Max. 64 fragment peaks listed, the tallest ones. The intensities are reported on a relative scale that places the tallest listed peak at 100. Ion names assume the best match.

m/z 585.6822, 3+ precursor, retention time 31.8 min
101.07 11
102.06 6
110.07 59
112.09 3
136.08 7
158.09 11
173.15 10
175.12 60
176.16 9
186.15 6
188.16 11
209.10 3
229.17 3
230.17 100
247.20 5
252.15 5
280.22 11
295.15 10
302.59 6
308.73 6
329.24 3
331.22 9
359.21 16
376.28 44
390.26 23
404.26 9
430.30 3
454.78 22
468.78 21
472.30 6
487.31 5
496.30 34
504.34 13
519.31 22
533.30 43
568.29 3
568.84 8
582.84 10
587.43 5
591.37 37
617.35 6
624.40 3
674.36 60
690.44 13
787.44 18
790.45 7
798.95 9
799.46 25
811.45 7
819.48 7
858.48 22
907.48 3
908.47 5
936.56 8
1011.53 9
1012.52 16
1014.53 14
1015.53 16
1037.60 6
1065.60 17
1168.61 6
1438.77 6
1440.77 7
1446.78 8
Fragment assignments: 230.17 -> whole tag, 376.28 -> y1, 533.30 -> b5++, 591.37 -> y3, 468.78 -> b4++, 1065.60 -> b5, 690.44 -> y4, 504.34 -> y2, 101.07 -> imm. Q, 582.84 -> b6++, 404.26 -> b3++, 936.56 -> b4, 819.48 -> y5, 136.08 -> imm. Y, 617.35 -> b7-H2O++, 1168.61 -> y8, 102.06 -> imm. E, 1037.60 -> a5, 587.43 -> b1, 487.31 -> y2-NH3
Best hit: [TMT6plex]-K[TMT6plex]GYEEVSQK[TMT6plex]
Chance of being right: 0.99
PTMs: a TMT 6/10/11-plex tag on the N-terminus, a TMT 6/10/11-plex tag on K1 and a TMT 6/10/11-plex tag on K9
Precursor error: +3.7 ppm
Intensity explained: 38%
Backbone bonds with an ion: 7 of 8
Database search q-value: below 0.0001
Protein: Ubiquitin thioesterase otulin (Otulin, Q3UCV8)
Location: 108-116
Protein's organism: Mus musculus
Measured neutral mass: 1754.025 Da
Order taken from the database: G2-Y3
Probably mixed in: [TMT6plex]-ELSDIAHR [z=2] - 175.12 -> y1, 472.30 -> b2, 496.30 -> y4, 674.36 -> b4, 787.44 -> b5, 811.45 -> y7, 858.48 -> b6

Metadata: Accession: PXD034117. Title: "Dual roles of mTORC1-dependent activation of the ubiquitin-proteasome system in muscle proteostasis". Organism(s): Mus musculus. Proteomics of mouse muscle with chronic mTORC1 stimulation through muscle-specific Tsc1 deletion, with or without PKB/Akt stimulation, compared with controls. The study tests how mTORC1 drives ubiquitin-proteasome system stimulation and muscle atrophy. Sample details: material: skeletal muscle. Digestion of the proteins employed trypsin. The mass spectrometer was Q Exactive HF.